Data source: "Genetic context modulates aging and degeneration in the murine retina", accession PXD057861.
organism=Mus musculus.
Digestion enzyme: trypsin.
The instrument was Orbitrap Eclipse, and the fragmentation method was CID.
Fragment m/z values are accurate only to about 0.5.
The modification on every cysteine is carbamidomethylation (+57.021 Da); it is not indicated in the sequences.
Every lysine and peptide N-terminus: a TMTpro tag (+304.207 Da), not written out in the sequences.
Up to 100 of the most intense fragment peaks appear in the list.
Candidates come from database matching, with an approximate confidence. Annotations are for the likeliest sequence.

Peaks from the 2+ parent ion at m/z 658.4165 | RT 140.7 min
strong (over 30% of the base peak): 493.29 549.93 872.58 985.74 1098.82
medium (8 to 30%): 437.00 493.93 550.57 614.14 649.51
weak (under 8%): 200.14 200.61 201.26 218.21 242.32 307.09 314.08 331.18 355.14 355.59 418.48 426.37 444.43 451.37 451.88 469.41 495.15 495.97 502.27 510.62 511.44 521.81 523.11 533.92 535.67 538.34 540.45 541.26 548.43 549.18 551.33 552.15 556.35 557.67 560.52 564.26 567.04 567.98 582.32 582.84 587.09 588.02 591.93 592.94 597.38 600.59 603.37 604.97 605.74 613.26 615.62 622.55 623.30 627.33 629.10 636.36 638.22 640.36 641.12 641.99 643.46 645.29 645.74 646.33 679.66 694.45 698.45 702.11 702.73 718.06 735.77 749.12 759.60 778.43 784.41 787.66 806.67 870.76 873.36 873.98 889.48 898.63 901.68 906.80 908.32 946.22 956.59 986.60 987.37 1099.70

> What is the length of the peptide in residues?
Length: 10 residues.

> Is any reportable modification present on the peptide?
Negative.

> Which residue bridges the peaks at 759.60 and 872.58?
Observed difference: 112.98. Matching residue: leucine or isoleucine (L/I). Residue mass: 113.08.

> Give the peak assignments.
  218.21 y2 +QA
  331.18 y3 +L
  444.43 y4 +L
  898.63 y9
  418.48 b1 +L
  759.60 b5
  872.58 b6 +L
  985.74 b7 +L
  1098.82 b8 +L
  200.14 y2-H2O
  201.26 y2-NH3
  649.51 p-H2O^2
  986.60 b7 M+1
  1099.70 b8 M+1

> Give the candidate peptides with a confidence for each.
LNLGGLLLQA, probability 0.99

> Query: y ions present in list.
y2, y3, y4 and y9.

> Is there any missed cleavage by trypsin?
It has none.